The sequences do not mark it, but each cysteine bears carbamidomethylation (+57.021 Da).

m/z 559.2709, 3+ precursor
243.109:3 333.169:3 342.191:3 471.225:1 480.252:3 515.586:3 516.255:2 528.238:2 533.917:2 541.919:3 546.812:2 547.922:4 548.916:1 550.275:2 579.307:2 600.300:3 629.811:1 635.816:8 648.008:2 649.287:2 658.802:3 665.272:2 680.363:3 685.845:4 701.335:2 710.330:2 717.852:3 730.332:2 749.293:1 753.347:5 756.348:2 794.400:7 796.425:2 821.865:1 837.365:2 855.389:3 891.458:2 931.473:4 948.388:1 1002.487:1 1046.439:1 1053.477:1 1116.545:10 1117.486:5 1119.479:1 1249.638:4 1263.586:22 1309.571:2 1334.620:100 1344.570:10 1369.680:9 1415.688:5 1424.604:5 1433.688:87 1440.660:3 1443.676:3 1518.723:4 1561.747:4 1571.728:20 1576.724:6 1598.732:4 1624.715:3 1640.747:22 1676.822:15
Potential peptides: {"NQVAM[Oxidation]NAHNTVFDAK": "very strong, 99%"}
Modified residues: oxidation on M5; Share of listed intensity explained: 57%; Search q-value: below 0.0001; Order not shown by the fragments: F12-K15
Annotation: y12 1334.62; y13 1433.69; y11 1263.59; y10 1116.55; y7 794.40; y13-H2O 1415.69; y14 1561.75; y8 931.47; b2 243.11; y4 480.25; y12-H2O^2 658.80; y6 680.36; y5 579.31; b14-H2O^2 756.35; y9 1002.49

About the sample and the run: This sample is of Phytophthora nicotianae origin. The study asks which membrane proteins of Phytophthora parasitica zoospores could mediate environmental sensing, and whether they are polarized between flagella and cell body. Flagella and cell bodies were separated by vortexing, enriched for membrane proteins, gel-fractionated into bands and analysed by label-free LC-MS/MS in four biological replicates per fraction. Experimental condition: material: zoospore flagella membrane fraction; time: zoospore stage; medium: V8 liquid medium, then 2% water agar for 7 days, zoospores released in water; extract: membrane-enriched (Mem-PER), SDS-PAGE gel band in-gel tryptic digest. Enzymatic digestion was performed using trypsin. For these measurements the instrument was timsTOF Pro.